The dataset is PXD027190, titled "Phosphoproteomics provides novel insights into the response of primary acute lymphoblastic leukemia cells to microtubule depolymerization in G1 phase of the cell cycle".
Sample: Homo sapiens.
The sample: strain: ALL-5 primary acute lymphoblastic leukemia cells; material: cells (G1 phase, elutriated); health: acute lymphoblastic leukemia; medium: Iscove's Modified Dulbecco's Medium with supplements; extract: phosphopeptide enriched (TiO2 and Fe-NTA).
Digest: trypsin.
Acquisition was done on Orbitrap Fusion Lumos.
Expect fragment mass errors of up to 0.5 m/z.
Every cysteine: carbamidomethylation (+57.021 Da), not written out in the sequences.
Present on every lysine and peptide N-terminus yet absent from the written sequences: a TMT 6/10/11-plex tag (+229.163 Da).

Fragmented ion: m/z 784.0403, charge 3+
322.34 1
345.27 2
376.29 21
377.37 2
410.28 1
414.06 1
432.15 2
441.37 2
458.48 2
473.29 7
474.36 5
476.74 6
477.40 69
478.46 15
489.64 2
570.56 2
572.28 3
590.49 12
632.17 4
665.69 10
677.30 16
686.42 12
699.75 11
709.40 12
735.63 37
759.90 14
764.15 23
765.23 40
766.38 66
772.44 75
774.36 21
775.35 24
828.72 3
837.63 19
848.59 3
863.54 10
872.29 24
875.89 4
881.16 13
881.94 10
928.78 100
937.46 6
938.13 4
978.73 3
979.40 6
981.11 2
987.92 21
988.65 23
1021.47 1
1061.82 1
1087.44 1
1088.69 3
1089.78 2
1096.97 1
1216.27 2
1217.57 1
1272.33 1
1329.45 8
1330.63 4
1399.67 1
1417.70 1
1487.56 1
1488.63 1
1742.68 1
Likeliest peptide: GTNS[+79.9663]SDSEELSAGESITK (moderate, 65%); GTNSS[+79.9663]DSEELSAGESITK (very low, 20%); GTNSSDS[+79.9663]EELSAGESITK (very low, 5%); GT[+79.9663]NSSDSEELSAGESITK (very low, 5%)
The fragments leave the site open.
Protein match: AT-rich interactive domain-containing protein 4B (ARID4B, Q4LE39)
Residues: 1149-1166
Species: Homo sapiens
Observed mass: 2349.099 Da
Explained peaks (first sequence):
322.34 1 ?
345.27 2 ?
376.29 21 y1
377.37 2 y1 isotope
410.28 1 ?
414.06 1 ?
432.15 2 ?
441.37 2 ?
458.48 2 ?
473.29 7 ?
474.36 5 ?
476.74 6 ?
477.40 69 y2
478.46 15 y2 isotope
489.64 2 ?
570.56 2 ?
572.28 3 y3-H2O
590.49 12 y3
632.17 4 ?
665.69 10 b10++
677.30 16 y4
686.42 12 ?
699.75 11 b11-H2O++
709.40 12 ?
735.63 37 b12-H2O++
759.90 14 ?
764.15 23 ?
765.23 40 ?
766.38 66 ?
772.44 75 b13++
774.36 21 ?
775.35 24 ?
828.72 3 ?
837.63 19 b14++
848.59 3 ?
863.54 10 y6
872.29 24 b15-H2O++ or b15-NH3++
875.89 4 y15-H3PO4++
881.16 13 b15++
881.94 10 ?
928.78 100 b16-H2O++
937.46 6 b16++
938.13 4 ?
978.73 3 ?
979.40 6 ?
981.11 2 ?
987.92 21 b17++
988.65 23 ?
1021.47 1 ?
1061.82 1 ?
1087.44 1 b8
1088.69 3 ?
1089.78 2 ?
1096.97 1 ?
1216.27 2 ?
1217.57 1 ?
1272.33 1 ?
1329.45 8 b10
1330.63 4 b10 isotope
1399.67 1 ?
1417.70 1 ?
1487.56 1 ?
1488.63 1 ?
1742.68 1 ?